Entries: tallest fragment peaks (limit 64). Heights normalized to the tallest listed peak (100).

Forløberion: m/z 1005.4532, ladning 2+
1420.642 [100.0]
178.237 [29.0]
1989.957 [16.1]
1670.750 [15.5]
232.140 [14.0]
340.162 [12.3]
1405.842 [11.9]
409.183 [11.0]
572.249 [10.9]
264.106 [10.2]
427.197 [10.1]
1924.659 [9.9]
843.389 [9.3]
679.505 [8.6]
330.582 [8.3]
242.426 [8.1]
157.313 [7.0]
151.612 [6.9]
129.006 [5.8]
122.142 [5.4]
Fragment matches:
| m/z | ion |
|---|---|
| 232.140 | y2 |
| 340.162 | b3 |
| 409.183 | b4-H2O |
| 427.197 | b4 |
| 572.249 | b5-H2O |
| 843.389 | y7 |
| 1420.642 | y12 |
| 1670.750 | y14 |
Rank 1: TTHSYPDEVHYFVSDGR [highly likely, 90%]
Mods: none; Molecular formula: C89H124N24O30; Theoretical neutral mass: 2008.8915 Da; Precursor error: +0.2 ppm; Explained intensity: 59%; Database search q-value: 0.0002; Protein: Nodal modulator 3 (LOC113501382, A0A7E5WC73); Location: 1075-1091; Organism: Trichoplusia ni; Neutral mass: 2008.892 Da; Residues whose order the peaks leave open: T1-H3, P6-H10, Y11-D15, G16-R17

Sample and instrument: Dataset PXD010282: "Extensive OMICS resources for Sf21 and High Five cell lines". The study covers Spodoptera frugiperda and Trichoplusia ni. Recorded for this sample: strain: High Five; material: cells; extract: tryptic peptides, high pH reversed-phase prefractionated; method: MaxQuant Andromeda peak list, HCD FTMS. The digestion used trypsin. Charge deconvolution was applied to those fragments whose charge was readable.